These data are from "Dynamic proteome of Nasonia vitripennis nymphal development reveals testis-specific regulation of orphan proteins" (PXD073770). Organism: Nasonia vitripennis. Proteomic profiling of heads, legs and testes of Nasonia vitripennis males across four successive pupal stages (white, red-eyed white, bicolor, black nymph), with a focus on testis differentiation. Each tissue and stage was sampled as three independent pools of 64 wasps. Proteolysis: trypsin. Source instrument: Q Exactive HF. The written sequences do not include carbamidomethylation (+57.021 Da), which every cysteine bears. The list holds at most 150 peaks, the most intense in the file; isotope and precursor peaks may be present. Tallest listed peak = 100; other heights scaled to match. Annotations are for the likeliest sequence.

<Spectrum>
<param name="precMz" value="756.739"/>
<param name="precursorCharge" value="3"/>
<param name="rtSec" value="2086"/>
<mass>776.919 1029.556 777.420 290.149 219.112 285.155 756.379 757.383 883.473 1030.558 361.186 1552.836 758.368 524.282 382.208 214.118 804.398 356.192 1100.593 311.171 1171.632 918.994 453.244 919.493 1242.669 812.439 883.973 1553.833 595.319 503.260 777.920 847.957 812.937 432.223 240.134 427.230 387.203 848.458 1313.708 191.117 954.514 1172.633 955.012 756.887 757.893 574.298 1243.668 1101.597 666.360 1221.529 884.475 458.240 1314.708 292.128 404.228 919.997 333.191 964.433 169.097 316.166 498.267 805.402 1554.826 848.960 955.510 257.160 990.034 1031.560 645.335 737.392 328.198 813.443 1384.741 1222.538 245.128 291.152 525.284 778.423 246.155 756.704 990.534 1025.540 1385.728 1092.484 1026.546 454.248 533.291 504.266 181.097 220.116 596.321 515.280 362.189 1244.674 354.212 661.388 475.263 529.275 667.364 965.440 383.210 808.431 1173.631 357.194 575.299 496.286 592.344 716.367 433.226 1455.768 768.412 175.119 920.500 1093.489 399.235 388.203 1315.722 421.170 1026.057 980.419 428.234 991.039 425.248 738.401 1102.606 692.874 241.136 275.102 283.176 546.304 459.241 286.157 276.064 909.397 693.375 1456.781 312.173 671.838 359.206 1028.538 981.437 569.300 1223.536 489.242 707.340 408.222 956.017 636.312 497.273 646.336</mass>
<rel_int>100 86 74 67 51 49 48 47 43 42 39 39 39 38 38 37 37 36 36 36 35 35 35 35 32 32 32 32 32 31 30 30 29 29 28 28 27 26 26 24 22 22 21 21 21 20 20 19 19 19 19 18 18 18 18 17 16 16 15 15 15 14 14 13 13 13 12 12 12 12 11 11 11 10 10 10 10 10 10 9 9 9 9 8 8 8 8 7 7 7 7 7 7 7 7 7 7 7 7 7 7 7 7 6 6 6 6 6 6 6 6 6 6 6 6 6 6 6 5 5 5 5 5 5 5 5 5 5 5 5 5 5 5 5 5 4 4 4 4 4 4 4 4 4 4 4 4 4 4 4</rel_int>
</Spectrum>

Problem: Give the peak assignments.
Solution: 533.29 y4, 661.39 y5, 1029.56 y9, 515.28 y9++, 1100.59 y10, 1171.63 y11, 1242.67 y12, 1313.71 y13, 1384.74 y14, 692.87 y14++, 1455.77 y15, 1552.84 y16, 776.92 y16++, 812.44 y17++, 847.96 y18++, 883.47 y19++, 918.99 y20++, 954.51 y21++, 990.03 y22++, 1025.54 y23++, 219.11 b2, 290.15 b3, 361.19 b4, 432.22 b5, 503.26 b6, 574.30 b7, 645.34 b8, 716.37 b9, 387.20 y6-NH3++, 458.24 y8-NH3++, 768.41 y16-NH3++, 191.12 a2, 333.19 a4, 404.23 a5, 475.26 a6, 546.30 a7, 169.10 int AP, 214.12 int AAA, 240.13 int AAP, 285.16 int AAAA, 311.17 int AAAP, 382.21 int PAAAA, 453.24 int PAAAAA, 497.27 int PAAEK, 220.12 b2 isotope, 241.14 int AAP isotope, 286.16 int AAAA isotope, 291.15 b3 isotope, 312.17 int AAAP isotope, 362.19 b4 isotope, 383.21 int PAAAA isotope, 433.23 b5 isotope, 454.25 int PAAAAA isotope, 504.27 b6 isotope, 575.30 b7 isotope, 646.34 b8 isotope, 693.38 y14++ isotope, 777.42 y16++ isotope, 777.92 y16++ 2nd isotope, 778.42 y16++ 3rd isotope, 812.94 y17++ isotope, 813.44 y17++ 2nd isotope, 848.46 y18++ isotope, 848.96 y18++ 2nd isotope, 883.97 y19++ isotope, 884.48 y19++ 2nd isotope, 919.49 y20++ isotope, 920.00 y20++ 2nd isotope, 920.50 y20++ 3rd isotope, 955.01 y21++ isotope, 955.51 y21++ 2nd isotope, 956.02 y21++ 3rd isotope, 990.53 y22++ isotope, 991.04 y22++ 2nd isotope, 1030.56 y9 isotope, 1031.56 y9 2nd isotope, 1101.60 y10 isotope, 1102.61 y10 2nd isotope, 1172.63 y11 isotope, 1173.63 y11 2nd isotope, 1243.67 y12 isotope, 1244.67 y12 2nd isotope, 1314.71 y13 isotope, 1315.72 y13 2nd isotope, 1456.78 y15 isotope, 1553.83 y16 isotope, 1554.83 y16 2nd isotope

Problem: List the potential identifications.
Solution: FAAAAAAAAPAAAAAAPAAEKKEEK (99%)
Further peaks fit a co-eluting peptide: YQEQCPAFQDAR [z=2] - 175.12 y1, 246.16 y2, 292.13 b2, 421.17 b3, 489.24 y4, 636.31 y5, 804.40 y7, 964.43 y8, 1092.48 y9, 1221.53 y10